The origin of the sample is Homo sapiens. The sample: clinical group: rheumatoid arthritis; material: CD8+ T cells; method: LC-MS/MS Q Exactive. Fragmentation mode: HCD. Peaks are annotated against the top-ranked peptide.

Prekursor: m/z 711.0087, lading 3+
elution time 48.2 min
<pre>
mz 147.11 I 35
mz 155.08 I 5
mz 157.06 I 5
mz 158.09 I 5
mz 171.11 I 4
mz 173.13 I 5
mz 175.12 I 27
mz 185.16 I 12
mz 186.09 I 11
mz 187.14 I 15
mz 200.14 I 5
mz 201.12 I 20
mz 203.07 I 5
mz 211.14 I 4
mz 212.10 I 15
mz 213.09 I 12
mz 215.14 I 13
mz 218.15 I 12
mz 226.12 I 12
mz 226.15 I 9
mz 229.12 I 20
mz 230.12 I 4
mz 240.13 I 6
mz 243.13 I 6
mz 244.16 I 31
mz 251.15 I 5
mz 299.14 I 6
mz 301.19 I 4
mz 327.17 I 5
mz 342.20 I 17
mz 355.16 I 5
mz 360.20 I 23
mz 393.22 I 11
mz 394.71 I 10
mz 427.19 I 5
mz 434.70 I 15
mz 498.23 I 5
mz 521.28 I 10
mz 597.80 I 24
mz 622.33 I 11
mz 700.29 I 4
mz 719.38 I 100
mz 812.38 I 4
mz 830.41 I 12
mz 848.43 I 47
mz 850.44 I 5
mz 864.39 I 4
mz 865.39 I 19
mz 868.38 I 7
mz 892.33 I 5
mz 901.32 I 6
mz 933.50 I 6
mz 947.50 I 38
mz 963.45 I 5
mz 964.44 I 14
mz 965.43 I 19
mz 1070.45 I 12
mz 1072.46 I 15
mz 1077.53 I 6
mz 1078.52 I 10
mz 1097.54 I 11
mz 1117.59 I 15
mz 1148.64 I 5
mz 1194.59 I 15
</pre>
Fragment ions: y1 +R = 175.12, y3 +FA = 393.22, y4 +Q = 521.28, y5 +T = 622.33, y6 +P = 719.38, y6++ = 360.20, y7 +E = 848.43, y8 +V = 947.50, y10 +GL = 1117.59, b2 +SD = 203.07, b7 = 700.29, b11 = 1070.45, y1-NH3 = 158.09, y7-H2O = 830.41, int. PNS = 299.14, int. PTQ = 327.17, int. LVE = 342.20, int. PNSQ = 427.19, int. PNSQA = 498.23
Ranked matches:
- SDPNSQAGQQGLVEPTQFAR at M+1 | 85%
PTMs: none; Formula: C89H140N28O33; Theoretical neutral mass: 2129.0138 Da; Backbone bonds with an ion: 11 of 19; Species: Homo sapiens; Neutral mass: 2130.004 Da (M+1 peak)